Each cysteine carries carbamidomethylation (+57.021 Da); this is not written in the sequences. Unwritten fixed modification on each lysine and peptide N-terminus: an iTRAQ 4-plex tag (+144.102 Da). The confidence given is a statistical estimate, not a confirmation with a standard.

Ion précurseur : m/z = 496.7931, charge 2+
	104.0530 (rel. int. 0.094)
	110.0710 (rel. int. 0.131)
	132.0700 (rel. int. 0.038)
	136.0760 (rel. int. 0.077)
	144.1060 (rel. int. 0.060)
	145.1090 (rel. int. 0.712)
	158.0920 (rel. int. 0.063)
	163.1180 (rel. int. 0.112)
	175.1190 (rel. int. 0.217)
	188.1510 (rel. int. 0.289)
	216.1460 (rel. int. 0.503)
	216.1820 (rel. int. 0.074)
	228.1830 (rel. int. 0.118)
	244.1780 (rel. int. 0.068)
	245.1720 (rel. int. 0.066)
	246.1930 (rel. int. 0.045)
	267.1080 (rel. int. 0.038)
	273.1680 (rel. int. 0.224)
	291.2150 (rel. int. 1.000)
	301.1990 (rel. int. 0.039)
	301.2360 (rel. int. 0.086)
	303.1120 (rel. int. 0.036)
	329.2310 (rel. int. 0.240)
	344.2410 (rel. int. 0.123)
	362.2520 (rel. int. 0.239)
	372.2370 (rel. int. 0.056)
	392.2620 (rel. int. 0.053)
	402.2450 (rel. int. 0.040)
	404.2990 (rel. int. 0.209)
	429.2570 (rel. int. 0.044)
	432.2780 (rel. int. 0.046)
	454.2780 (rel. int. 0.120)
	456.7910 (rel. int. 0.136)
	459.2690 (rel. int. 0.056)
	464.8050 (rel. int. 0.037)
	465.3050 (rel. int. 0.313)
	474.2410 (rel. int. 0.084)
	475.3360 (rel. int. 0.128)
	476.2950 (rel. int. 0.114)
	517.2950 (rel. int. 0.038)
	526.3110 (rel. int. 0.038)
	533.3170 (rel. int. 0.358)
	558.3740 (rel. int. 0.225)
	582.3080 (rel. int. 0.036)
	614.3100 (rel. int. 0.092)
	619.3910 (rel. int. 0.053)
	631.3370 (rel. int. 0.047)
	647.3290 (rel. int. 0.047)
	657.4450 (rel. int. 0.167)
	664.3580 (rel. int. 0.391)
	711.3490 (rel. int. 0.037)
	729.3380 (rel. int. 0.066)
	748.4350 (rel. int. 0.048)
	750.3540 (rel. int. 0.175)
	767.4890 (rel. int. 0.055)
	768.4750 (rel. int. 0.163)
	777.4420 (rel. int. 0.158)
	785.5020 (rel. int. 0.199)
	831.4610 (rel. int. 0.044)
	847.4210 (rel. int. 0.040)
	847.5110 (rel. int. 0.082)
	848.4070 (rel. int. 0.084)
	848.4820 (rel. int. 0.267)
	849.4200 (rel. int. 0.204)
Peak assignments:
  291.2150 y1
  362.2520 y2
  476.2950 y3
  533.3170 y4
  664.3580 y5
  777.4420 y6
  216.1460 b1
  329.2310 b2
  517.2950 b4
  631.3370 b5
  344.2410 y2-18
  459.2690 y3-17
  647.3290 y5-17
  614.3100 b5-17
  188.1510 a1
  301.2360 a2
  432.2780 a3
  303.1120 MGN internal
  104.0530 Imm-M
  145.1090 cleaved tag
Peptide: AIMGNAK
Match confidence: 0.99
Error: -1.2 ppm | Share of listed intensity explained: 51% | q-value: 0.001 | Precursor neutral mass: 991.572 Da | Order not fixed by the main ion series: none

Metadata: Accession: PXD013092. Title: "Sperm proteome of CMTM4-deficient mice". The biological source of the sample is Mus musculus. The sample: material: sperm; itraq mix: Cmtm4 knockout and wild type. Proteins were cut into peptides with trypsin. MS/MS acquired on Q Exactive.